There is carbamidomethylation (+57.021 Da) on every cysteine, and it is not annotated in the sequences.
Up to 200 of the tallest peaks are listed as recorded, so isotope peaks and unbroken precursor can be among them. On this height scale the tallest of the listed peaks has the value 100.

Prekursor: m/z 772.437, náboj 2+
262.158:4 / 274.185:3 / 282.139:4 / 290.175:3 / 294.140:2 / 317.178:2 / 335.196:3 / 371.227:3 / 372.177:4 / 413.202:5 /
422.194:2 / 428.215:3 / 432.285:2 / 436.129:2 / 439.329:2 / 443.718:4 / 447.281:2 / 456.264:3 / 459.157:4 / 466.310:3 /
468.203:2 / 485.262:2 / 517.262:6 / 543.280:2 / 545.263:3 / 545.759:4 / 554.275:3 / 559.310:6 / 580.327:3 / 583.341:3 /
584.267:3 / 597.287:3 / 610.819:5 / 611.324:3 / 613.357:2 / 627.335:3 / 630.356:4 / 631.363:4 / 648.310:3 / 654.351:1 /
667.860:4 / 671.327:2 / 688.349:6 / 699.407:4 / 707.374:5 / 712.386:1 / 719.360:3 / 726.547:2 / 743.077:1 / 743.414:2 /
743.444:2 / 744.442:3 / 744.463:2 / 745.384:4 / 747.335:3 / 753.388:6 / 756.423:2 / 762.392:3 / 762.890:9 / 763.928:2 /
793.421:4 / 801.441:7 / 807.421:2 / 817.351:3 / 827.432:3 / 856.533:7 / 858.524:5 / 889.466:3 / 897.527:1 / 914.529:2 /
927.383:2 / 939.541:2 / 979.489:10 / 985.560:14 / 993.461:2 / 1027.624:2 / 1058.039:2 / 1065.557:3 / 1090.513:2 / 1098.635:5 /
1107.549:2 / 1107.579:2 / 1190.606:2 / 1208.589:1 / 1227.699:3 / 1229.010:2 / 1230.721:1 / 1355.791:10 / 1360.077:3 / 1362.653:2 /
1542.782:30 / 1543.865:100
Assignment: TSKELELLLQDVR
Confidence in the match: very strong
Close rivals: none
Mods: none; Chemical formula: C67H118N18O23; Explained intensity: 43%; Bond coverage: 9 of 12; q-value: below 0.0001
Peak labels:
274.185	y2
317.178	b3
428.215	b4-H2O
559.310	b5
627.335	b11-NH3^2
630.356	y5
671.327	b6-NH3
688.349	b6
743.444	y6
763.928	precursor-NH3^2
801.441	b7
856.533	y7
914.529	b8
985.560	y8
1027.624	b9
1098.635	y9
1227.699	y10
1355.791	y11
1543.865	precursor

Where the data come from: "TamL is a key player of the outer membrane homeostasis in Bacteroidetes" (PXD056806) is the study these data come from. Source organism: Flavobacterium johnsoniae. Experimental condition: medium: CYE medium. The peptides result from digestion with trypsin. The mass spectrometer used for acquisition was timsTOF Pro.